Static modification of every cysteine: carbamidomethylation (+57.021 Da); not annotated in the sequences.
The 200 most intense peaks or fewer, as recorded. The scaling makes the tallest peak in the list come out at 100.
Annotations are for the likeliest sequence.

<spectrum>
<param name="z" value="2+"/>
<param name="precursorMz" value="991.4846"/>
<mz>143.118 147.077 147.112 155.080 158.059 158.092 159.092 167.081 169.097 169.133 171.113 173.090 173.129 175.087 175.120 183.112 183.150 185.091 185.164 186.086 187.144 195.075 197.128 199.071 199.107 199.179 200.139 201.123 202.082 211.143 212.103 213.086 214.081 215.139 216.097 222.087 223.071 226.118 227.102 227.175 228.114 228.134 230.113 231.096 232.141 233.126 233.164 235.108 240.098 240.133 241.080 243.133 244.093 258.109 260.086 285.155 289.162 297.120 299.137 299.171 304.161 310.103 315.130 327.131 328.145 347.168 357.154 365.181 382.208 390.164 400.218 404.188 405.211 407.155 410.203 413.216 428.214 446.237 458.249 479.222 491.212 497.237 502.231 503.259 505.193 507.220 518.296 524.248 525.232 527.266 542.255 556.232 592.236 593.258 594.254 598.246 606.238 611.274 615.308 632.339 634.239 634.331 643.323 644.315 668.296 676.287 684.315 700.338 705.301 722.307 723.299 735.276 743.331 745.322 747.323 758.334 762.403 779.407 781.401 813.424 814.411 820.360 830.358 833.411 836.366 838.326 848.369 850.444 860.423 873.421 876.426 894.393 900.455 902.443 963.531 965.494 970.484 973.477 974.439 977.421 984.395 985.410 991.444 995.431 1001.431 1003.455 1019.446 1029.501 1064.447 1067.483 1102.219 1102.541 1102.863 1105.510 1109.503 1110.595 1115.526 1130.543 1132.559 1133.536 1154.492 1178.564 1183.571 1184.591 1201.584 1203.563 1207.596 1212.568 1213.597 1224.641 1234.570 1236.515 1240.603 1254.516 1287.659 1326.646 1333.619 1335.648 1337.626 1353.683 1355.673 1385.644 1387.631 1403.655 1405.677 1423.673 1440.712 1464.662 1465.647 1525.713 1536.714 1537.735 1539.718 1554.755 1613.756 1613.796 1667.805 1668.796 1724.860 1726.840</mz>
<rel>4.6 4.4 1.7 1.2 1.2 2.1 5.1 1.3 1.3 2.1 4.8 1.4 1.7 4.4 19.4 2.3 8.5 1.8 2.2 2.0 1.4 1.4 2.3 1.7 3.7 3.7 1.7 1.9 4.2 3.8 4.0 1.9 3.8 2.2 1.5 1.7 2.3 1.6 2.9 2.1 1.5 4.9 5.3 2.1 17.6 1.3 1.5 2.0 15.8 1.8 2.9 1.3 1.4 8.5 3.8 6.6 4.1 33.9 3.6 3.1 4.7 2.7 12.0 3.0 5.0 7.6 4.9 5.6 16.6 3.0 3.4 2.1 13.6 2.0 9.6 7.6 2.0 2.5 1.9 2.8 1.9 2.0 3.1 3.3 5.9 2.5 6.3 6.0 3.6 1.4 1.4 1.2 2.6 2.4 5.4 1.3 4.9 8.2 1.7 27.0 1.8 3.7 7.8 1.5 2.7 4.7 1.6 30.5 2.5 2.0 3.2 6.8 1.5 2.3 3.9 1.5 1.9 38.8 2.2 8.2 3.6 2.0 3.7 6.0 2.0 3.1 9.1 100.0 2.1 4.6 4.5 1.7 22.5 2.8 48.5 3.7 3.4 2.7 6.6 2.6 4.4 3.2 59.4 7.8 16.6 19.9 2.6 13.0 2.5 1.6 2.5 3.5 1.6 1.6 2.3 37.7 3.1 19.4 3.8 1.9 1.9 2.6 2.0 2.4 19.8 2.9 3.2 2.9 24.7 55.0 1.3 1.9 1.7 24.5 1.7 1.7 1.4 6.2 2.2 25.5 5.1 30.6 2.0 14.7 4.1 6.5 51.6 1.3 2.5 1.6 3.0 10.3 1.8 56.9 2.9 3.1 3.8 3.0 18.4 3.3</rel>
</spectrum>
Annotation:
ion	m/z
y1 +R	175.120
y2 +E	304.161
y3 +T	405.211
y4 +L	518.296
y5 +N	632.339
y6 +F	779.407
y7 +A	850.444
y8 +I	963.531
y9 +F	1110.595
y10 +N	1224.641
y11 +E	1353.683
y12 +S	1440.712
y13 +N	1554.755
y15 +GL	1724.860
b2 +EQ	258.109
b3 +G	315.130
b4 +L	428.214
b5 +N	542.255
b7 +SE	758.334
b9 +NF	1019.446
b11 +IA	1203.563
b13 +FN	1464.662
y1-NH3	158.092
y5-NH3	615.308
y7-NH3	833.411
y12-NH3	1423.673
y13-NH3	1537.735
b2-H2O	240.098
b2-NH3	241.080
b3-H2O	297.120
b4-H2O	410.203
b5-H2O	524.248
b5-NH3	525.232
b6-H2O	611.274
b9-H2O	1001.431
b12-NH3	1333.619
a2	230.113
a4	400.218
a9	991.444
internal GL-CO	143.118
internal GL	171.113
internal QG	186.086
internal LT-CO	187.144
internal LT-H2O	197.128
internal LN-CO	200.139
internal NS	202.082
internal TE-H2O	213.086
internal LT	215.139
internal EN-CO	216.097
internal LN	228.134
internal TE	231.096
internal EN	244.093
internal GLN	285.155
internal QGL	299.171
internal QGLN	413.216
Possible sequences:
1) EQGLNSENFIAFNLTER, confident
Elemental formula: C86H132N24O30
Error: +0.3 ppm
Share of listed intensity explained: 54%
Bond coverage: 15 of 16
Neutral mass: 1980.955 Da
Residues the ladder does not order: E1-Q2

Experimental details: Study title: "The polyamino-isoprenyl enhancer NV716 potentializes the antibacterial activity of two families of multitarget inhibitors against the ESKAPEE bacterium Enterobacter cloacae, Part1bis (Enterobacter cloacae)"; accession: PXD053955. Material from Enterobacter cloacae was analysed. Sample details: strain: ATCC 23355; material: cell lysate; extract: streptavidin enrichment of click-labelled proteins. Peptides were produced with trypsin as the protease. Instrument: Q Exactive Plus. Processing: isotope clusters collapsed and converted to charge 1; other peaks left as measured.